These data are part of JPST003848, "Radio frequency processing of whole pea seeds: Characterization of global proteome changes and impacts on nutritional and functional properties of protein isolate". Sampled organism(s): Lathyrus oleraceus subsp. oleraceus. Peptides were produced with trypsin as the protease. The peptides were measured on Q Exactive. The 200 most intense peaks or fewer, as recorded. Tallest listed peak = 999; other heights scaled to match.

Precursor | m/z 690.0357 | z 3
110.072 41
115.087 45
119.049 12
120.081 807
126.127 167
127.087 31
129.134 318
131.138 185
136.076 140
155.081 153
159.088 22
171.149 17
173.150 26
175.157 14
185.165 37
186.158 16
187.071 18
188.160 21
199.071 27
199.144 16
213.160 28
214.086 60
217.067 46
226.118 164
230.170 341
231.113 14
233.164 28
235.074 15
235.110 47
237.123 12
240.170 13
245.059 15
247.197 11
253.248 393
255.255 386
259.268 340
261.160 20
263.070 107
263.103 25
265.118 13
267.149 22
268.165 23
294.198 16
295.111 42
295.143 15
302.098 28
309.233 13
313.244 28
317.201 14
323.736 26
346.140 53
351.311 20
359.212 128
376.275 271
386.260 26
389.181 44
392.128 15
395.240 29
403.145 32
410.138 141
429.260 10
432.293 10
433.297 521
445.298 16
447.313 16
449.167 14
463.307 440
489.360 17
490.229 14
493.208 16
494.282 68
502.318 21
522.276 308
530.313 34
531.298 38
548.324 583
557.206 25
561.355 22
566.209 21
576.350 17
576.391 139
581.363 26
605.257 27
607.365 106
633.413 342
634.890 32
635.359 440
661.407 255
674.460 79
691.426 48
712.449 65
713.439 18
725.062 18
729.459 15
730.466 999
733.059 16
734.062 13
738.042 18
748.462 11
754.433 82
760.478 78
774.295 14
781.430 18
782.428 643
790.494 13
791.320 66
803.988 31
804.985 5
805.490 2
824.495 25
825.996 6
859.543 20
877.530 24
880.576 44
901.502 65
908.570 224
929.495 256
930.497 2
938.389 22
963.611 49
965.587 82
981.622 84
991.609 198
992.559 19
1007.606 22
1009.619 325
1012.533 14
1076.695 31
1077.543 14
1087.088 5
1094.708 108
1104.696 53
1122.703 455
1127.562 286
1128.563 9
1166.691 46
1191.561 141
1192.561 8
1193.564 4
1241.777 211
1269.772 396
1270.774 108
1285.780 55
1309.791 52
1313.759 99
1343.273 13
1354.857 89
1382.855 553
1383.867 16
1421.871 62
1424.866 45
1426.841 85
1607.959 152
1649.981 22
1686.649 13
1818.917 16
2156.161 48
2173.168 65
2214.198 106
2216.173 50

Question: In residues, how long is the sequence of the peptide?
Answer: Residues: 13.

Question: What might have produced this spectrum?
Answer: (+229.16)-EYIFFM(+15.99)DFPGLSK(+229.16)
Estimated probability: 99%

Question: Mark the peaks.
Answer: 376.275 is y1; 463.307 is y2; 576.391 is y3; 633.413 is y4; 730.466 is y5; 877.530 is y6; 992.559 is y7; 359.212 is b1; 522.276 is b2; 635.359 is b3; 782.428 is b4; 929.495 is b5; 1191.561 is b7; 445.298 is y2-18; 712.449 is y5-18; 713.439 is y5-17; 1012.533 is b6-64; 1127.562 is b7-64; 494.282 is a2; 607.365 is a3; 754.433 is a4; 901.502 is a5; 268.165 is internal PGL; 410.138 is internal FM(+15.99)D; 557.206 is internal FFM(+15.99)D; 120.081 is Imm-F; 136.076 is Imm-Y; 230.170 is tag ion; 126.127 is reporter; 129.134 is reporter; 131.138 is reporter; 930.497 is b5 iso1; 1128.563 is b7-64 iso1; 1192.561 is b7 iso1; 1193.564 is b7 iso2

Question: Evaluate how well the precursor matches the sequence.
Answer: The theoretical m/z is 690.0337, which gives an error of +2.9 ppm.

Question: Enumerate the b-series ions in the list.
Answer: b1, b2, b3, b4, b5 and b7.

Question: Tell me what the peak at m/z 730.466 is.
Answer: The peak at m/z 730.466 is y5: the last 5 residues (PGLSK), charge 1+.